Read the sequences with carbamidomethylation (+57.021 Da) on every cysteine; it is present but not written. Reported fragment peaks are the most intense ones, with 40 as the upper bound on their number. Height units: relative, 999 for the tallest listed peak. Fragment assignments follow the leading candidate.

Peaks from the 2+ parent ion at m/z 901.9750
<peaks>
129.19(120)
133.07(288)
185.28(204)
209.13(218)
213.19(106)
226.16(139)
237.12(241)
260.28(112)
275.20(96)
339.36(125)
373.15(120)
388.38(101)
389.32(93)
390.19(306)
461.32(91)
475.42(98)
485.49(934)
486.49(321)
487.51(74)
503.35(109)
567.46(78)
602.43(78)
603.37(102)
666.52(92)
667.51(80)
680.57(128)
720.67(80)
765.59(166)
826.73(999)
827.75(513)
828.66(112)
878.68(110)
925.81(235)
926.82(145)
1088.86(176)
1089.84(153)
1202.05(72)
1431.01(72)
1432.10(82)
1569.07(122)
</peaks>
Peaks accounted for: 260.28: y2, 388.38: y3, 485.49: y4, 826.73: y7, 925.81: y8, 1088.86: y9, 1202.05: y10, 1431.01: y13, 213.19: b2, 373.15: b3, 602.43: b6, 878.68: b8, 129.19: y1-H2O, 185.28: a2, 486.49: y4 isotope, 827.75: y7 isotope, 926.82: y8 isotope, 1089.84: y9 isotope
Likeliest peptide: VLCGGDLYVPEDPKLK
Certainty: 0.99
Other contenders: none
Modifications: only the fixed ones; Precursor mass error: +3.9 ppm; Matched intensity: 61%; Backbone bonds with an ion: 9 of 15; Organism: Sus scrofa; Stretches of unproven order: V1-L2, G4-D6, P10-D12, L15-K16

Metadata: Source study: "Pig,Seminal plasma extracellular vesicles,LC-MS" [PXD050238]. Sample from Sus scrofa domesticus. The sample: strain: Yorkshire; material: seminal plasma extracellular vesicles; extract: ultracentrifugation-isolated vesicles, urea lysis, FASP trypsin digest. The digesting enzyme was trypsin. The peptide ions were fragmented by HCD; the mass spectrometer was Orbitrap Fusion. Low-resolution MS/MS; allow 0.5 m/z on fragment masses.